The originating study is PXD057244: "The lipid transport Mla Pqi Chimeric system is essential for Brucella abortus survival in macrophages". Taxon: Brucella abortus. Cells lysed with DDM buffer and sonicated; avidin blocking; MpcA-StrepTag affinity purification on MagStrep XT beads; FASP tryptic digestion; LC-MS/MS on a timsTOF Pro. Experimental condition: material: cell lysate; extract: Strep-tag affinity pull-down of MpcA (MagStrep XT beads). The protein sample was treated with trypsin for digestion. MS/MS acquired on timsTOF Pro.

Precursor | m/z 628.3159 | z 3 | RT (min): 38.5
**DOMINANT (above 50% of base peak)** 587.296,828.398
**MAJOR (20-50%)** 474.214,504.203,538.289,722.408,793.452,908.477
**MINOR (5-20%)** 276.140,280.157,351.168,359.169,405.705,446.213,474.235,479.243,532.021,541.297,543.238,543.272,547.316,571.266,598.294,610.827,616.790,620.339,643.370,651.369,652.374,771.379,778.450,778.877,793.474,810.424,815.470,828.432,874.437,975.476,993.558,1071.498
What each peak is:
* 405.71 = b8-18^2+
* 474.21 = b4
* 479.24 = b9-18^2+
* 538.29 = y4
* 587.30 = b5
* 616.79 = b12^2+
* 651.37 = y5
* 722.41 = y6
* 771.38 = b7
* 778.88 = b15-17^2+
* 793.45 = y7
* 828.40 = b8
* 908.48 = y8
* 975.48 = b9
Call: MRGELPSGFDAAIVEYK
Match probability: 99%
Chemical formula: C84H131N21O26S
Intensity explained: 62%
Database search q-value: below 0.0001
Protein: Transketolase (tkt, Q57BF3)
Protein positions: 326-342
Taxon: Brucella abortus
Observed mass: 1881.926 Da